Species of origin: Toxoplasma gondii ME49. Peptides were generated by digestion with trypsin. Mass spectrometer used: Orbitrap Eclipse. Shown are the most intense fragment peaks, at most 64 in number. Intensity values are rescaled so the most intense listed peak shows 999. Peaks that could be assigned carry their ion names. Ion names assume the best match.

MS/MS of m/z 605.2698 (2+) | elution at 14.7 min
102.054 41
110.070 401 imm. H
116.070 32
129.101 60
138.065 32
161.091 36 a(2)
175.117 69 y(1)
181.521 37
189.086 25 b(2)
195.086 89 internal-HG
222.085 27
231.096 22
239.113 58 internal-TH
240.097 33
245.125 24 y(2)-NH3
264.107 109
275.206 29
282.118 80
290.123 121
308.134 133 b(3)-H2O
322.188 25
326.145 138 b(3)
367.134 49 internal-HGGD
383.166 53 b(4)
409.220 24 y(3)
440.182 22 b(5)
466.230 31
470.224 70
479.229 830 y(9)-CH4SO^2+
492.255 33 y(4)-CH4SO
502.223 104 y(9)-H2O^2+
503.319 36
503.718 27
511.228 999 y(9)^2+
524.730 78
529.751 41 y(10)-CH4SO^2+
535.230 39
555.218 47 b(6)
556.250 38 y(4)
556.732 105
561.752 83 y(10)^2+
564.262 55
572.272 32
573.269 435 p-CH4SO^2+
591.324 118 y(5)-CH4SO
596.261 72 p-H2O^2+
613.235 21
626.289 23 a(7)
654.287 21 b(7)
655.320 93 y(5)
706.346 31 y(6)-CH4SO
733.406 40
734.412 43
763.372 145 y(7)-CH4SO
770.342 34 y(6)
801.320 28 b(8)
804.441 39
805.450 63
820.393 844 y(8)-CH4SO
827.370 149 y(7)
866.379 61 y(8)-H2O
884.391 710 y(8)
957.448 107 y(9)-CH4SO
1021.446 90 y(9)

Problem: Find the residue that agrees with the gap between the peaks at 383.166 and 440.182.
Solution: The difference is 57.016, which corresponds to glycine (G), residue mass 57.021.

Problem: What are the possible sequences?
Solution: STHGGDVM(ox)FSR 99%

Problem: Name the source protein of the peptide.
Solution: Uncharacterized protein (TGME49_309600, A0A125YR84), residues 655 to 665.

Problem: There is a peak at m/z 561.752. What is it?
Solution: The m/z 561.752 peak is y(10)^2+, meaning the last 10 residues (THGGDVMFSR), charge 2+.

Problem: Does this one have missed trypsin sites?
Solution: No site was missed.

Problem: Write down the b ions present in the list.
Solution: b2, b3, b4, b5, b6, b7 and b8.